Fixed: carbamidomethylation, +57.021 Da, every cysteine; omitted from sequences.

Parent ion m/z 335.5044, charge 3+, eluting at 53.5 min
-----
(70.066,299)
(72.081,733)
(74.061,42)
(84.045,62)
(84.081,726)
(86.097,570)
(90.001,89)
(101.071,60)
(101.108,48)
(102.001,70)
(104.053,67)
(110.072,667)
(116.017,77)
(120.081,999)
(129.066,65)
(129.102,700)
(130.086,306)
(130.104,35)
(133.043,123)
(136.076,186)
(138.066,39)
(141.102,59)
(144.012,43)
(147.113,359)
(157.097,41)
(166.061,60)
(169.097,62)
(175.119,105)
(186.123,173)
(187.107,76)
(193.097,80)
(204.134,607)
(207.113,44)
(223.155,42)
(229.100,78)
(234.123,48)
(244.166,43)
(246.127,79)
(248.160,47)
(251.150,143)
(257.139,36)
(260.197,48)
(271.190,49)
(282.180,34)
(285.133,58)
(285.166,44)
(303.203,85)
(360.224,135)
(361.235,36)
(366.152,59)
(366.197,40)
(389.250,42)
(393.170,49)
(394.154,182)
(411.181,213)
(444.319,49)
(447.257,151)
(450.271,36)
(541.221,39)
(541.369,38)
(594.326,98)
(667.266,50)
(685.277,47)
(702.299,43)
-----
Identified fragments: 72.081 imm(V); 74.061 y1++; 84.081 imm(K-NH3); 86.097 imm(L/I); 101.108 imm(K); 110.072 imm(H); 120.081 imm(F); 129.102 y1-H2O; 130.086 y1-NH3; 130.104 y1-H2O iso1; 133.043 a1; 147.113 y1; 157.097 internal-GV; 186.123 y2-H2O; 187.107 y2-NH3; 204.134 y2; 223.155 internal-LH-CO; 246.127 a2; 251.150 internal-LH; 257.139 internal-HF-CO; 285.133 internal-HF; 303.203 y3; 360.224 y4; 366.197 y7++; 393.170 b3-H2O; 411.181 b3; 447.257 y5; 594.326 y6; 702.299 b6
Call: CLHFSGVGK - 0.99
Mods: only the fixed ones | Formula: C44H69N13O12S | Precursor error: +0.4 ppm | Intensity explained: 75% | Bond coverage: 7 of 8 | Protein match: RCC1-like G exchanging factor-like protein (RCC1L, Q96I51) | Neutral mass: 1003.491 Da

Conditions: The sample was sourced from Homo sapiens. Experimental condition: material: cell line; strain: JHOS2. The digest was prepared with trypsin. Fragmentation was done with HCD.